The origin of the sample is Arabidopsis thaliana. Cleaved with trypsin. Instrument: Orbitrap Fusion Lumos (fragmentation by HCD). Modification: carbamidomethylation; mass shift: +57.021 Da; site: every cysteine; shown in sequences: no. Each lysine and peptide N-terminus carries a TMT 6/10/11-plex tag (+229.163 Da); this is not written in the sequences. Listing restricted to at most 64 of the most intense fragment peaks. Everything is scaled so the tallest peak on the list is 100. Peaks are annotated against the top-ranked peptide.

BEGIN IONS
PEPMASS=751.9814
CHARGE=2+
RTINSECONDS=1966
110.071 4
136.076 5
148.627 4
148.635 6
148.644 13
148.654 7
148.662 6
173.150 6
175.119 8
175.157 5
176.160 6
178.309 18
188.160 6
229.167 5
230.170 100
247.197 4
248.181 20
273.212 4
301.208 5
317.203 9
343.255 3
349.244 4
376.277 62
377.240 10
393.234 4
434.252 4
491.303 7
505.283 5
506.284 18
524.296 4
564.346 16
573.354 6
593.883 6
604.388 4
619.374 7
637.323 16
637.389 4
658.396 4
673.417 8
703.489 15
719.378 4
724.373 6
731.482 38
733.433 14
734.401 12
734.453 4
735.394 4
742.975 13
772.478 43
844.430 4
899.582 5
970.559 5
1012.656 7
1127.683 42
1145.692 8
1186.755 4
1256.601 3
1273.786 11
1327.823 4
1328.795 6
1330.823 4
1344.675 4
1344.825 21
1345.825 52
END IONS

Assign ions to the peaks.
376.277  y1
491.303  y2
604.388  y3
772.478  y5
1186.755  y7
593.883  y7(2+)
317.203  b1
731.482  b3
1012.656  b6
1127.683  b7
564.346  b7(2+)
658.396  y4-17
703.489  a3
742.975  parent-18(2+)
230.170  tag ion

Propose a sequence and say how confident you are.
{"SGKPALDK": 0.99}

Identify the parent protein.
2,3-bisphosphoglycerate-independent phosphoglycerate mutase 1 (PGM1, O04499), residues 483 to 490; number of other genes with the same peptide: 2.

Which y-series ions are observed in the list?
y1, y2, y3, y5 and y7.